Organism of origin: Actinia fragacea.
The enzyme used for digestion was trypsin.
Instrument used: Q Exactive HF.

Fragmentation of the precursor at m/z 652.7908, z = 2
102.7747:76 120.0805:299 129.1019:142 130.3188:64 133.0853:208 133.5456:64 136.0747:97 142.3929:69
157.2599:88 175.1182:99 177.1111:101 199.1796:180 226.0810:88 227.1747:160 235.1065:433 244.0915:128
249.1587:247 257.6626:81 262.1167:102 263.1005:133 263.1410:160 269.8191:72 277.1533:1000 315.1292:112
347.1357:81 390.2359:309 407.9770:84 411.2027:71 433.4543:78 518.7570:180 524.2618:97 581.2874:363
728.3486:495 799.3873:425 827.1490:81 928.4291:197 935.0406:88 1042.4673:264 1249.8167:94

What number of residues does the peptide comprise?
Number of residues: 11.

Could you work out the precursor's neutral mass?
1303.567 Da, obtained as 2 × (m/z − 1.00728).

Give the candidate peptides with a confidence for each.
  DFNEAFGFMAR (99%)

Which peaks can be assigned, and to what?
  120.08 imm(F)
  175.12 y(1)
  235.11 a(2)
  263.10 b(2)
  315.13 int. NEA
  524.26 y(4)
  581.29 y(5)
  728.35 y(6)
  799.39 y(7)
  928.43 y(8)
  1042.47 y(9)

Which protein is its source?
4a-hydroxytetrahydrobiopterin dehydratase (LOC116287585, A0A6P8H3V6, Actinia tenebrosa), residues 45 to 55.

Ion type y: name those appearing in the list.
y1, y4, y5, y6, y7, y8 and y9.

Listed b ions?
b2.